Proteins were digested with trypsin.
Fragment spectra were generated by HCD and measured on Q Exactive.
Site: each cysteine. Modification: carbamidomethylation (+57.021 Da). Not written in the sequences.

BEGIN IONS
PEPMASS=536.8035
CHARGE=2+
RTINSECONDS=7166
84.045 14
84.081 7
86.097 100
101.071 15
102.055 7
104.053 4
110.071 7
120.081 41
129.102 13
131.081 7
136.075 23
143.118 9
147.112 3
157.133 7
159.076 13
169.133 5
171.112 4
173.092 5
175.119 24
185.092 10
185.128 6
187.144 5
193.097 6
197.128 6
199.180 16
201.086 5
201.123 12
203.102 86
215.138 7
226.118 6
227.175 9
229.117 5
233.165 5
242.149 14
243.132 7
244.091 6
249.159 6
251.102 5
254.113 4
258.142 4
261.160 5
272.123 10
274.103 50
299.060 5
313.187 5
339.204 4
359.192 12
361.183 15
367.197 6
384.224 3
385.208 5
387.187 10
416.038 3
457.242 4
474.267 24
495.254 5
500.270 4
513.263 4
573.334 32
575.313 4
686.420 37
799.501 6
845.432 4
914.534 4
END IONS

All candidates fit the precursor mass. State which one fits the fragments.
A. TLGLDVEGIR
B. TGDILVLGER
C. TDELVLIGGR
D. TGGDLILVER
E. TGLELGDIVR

B = TGDILVLGER. The b and y ions that match come to 5 for A, 11 for B, 1 for C, 3 for D and 3 for E.

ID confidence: 99%
Assignments:
| m/z | ion |
|---|---|
| 86.097 | imm. L/I |
| 274.103 | b3 |
| 686.420 | y6 |
| 573.334 | y5 |
| 474.267 | y4 |
| 175.119 | y1 |
| 199.180 | int(IL-CO) |
| 361.183 | y3 |
| 84.045 | imm. E-H2O |
| 159.076 | b2 |
| 201.123 | int(DI-CO) |
| 359.192 | a4 |
| 387.187 | b4 |
| 227.175 | int(IL) |
| 143.118 | int(LG-CO) |
| 131.081 | a2 |
| 102.055 | imm. E |
| 799.501 | y7 |
| 229.117 | int(DI) |
| 914.534 | y8 |
| 500.270 | b5 |
| 171.112 | int(LG) |
| 457.242 | y4-NH3 |